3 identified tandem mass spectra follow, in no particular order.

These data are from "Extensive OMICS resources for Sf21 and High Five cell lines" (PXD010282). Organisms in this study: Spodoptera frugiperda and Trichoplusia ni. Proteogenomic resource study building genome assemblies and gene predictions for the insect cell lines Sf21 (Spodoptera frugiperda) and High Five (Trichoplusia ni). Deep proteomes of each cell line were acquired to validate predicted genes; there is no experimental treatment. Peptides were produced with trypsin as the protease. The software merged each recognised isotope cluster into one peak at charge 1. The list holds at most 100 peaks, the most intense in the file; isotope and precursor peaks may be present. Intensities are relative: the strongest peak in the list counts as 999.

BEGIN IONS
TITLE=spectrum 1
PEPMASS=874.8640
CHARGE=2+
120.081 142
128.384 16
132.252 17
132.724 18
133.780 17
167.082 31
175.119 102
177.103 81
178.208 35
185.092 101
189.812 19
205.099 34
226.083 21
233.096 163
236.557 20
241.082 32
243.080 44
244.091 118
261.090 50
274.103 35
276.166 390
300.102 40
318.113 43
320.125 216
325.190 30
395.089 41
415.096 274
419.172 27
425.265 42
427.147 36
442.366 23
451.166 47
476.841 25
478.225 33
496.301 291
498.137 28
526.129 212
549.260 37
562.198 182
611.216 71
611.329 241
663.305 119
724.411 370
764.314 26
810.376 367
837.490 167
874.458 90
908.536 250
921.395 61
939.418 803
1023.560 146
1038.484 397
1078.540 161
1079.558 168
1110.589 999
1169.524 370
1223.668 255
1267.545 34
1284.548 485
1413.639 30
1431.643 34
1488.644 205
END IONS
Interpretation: EMGFDMVEFNASDTR - high, 99%
Ion assignments:
y1	175.119
y2	276.166
y4	478.225
y5	549.260
y6	663.305
y7	810.376
y8	939.418
y9	1038.484
y10	1169.524
y11	1284.548
y13	1488.644
b2	261.090
b3	318.113
y8-H2O	921.395
b2-H2O	243.080
b3-H2O	300.102
b5-H2O	562.198
a2	233.096
int GF-CO	177.103
int GF	205.099
int ASD	274.103
int GFD	320.125
int MGFD	451.166
imm(F)	120.081

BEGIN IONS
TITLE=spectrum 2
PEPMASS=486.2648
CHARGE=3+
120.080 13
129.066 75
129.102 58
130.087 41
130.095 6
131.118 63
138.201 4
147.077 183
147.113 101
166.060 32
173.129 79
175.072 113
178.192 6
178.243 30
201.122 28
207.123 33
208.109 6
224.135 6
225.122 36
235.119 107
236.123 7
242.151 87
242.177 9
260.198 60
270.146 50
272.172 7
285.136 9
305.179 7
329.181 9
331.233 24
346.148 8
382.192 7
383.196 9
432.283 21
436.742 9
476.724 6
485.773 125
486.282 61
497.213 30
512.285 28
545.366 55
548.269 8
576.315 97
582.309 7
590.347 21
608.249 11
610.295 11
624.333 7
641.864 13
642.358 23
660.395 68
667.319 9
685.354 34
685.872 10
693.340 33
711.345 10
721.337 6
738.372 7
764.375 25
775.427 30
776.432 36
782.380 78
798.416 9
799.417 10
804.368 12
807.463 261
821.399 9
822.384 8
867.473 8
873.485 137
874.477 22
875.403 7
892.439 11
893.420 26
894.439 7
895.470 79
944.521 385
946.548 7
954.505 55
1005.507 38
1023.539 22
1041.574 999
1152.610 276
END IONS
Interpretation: SSLQPHFDLTALK - high, 99%
Ion assignments:
y1	147.113
y2	260.198
y3	331.233
y4	432.283
y5	545.366
y6	660.395
y7	807.463
y8	944.521
y9	1041.574
y11^2+	641.864
b2	175.072
y1-H2O	129.102
y1-NH3	130.087
y9-H2O^2+	512.285
y10-NH3	1152.610
y10-H2O^2+	576.315
b3-H2O	270.146
a2	147.077
int SL-CO	173.129
int SL	201.122
int PH-CO	207.123
int PH	235.119
int LQ	242.151
int HF	285.136
int SLQ	329.181
int PHFD	497.213
int PHFDLT	711.345
imm(F)	120.080
int PH isotope	236.123

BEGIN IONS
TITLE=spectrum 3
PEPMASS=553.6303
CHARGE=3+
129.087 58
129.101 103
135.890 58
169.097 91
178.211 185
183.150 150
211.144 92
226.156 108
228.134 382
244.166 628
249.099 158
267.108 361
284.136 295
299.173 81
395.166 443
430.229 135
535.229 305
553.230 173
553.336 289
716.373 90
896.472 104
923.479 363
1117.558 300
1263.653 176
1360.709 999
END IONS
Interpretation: INAPPKDPDEQPIPK - fairly high, 90%
Ion assignments:
y2	244.166
y8	923.479
y11	1263.653
y12	1360.709
y13^2+	716.373
b2	228.134
b3	299.173
y1-H2O	129.101
y2-H2O	226.156
int AP	169.097
int PI-CO	183.150
int PI	211.144